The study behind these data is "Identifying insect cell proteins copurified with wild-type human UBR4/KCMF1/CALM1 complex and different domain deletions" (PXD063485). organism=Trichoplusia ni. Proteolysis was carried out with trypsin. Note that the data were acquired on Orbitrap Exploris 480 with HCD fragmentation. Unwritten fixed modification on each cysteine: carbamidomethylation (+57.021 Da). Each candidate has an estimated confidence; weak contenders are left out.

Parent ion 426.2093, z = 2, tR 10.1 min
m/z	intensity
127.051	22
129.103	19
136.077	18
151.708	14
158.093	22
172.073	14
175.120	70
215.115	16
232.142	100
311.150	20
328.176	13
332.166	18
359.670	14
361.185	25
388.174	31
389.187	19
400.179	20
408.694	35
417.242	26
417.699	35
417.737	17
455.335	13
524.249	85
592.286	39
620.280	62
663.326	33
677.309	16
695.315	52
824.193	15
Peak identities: 175.120 -> y1 +R; 232.142 -> y2 +G; 361.185 -> y3 +E; 524.249 -> y4 +Y; 172.073 -> b2 +GN; 328.176 -> b3 +R; 620.280 -> b5 +YE; 677.309 -> b6 +G; 158.093 -> y1-17; 215.115 -> y2-17; 663.326 -> y5-17; 332.166 -> y5-17^2+; 389.187 -> y6-17^2+; 311.150 -> b3-17; 592.286 -> a5; 417.699 -> p-17^2+; 136.077 -> imm. Y
Call: GNRYEGR
Estimated probability: 99%
PTMs: none
Precursor error: -0.6 ppm
Cleavages seen: 5 of 6
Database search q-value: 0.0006
From protein: Small ribosomal subunit protein mS26 (LOC113502144, A0A7E5WF71)
Neutral mass: 850.404 Da